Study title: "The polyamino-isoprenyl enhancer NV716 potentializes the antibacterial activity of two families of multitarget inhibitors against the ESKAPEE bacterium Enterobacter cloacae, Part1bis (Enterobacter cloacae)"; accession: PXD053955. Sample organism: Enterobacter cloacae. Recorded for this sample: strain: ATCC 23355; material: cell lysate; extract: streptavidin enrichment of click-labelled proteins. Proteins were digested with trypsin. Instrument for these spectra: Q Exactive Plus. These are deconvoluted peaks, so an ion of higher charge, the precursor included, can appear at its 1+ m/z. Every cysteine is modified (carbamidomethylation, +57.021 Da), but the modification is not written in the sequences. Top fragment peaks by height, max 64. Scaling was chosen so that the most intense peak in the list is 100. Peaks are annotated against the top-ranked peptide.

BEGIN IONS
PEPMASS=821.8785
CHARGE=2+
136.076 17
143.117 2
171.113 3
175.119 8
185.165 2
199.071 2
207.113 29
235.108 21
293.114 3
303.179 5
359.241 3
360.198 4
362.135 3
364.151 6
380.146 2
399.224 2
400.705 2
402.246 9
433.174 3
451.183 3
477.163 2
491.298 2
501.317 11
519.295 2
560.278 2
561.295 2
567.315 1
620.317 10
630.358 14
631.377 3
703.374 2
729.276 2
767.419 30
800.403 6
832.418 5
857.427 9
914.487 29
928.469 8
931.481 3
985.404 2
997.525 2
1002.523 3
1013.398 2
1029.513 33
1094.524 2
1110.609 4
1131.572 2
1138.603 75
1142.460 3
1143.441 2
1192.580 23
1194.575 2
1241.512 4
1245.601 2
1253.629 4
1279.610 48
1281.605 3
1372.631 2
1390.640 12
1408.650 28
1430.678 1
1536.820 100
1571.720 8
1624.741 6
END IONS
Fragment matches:
Y immonium	136.08
y1	175.12
a2	207.11
b2	235.11
int. YE	293.11
y2	303.18
int. YES-H2O	362.14
b3	364.15
int. YES	380.15
y3	402.25
b4-H2O	433.17
b4	451.18
y4	501.32
y5	630.36
b6	729.28
y6	767.42
y7	914.49
a8	985.40
b8	1013.40
y8	1029.51
y9	1192.58
b10	1241.51
y10	1279.61
y11-H2O	1390.64
y11	1408.65
y12	1571.72
Candidates: {"AYESYDFHEVVQR": 0.99}
Precursor mass error: +0.1 ppm
Intensity explained: 55%
From protein: Isoleucine--tRNA ligase (ileS, A0A7H8U9I7)
Protein positions: 702-714
Observed mass: 1641.742 Da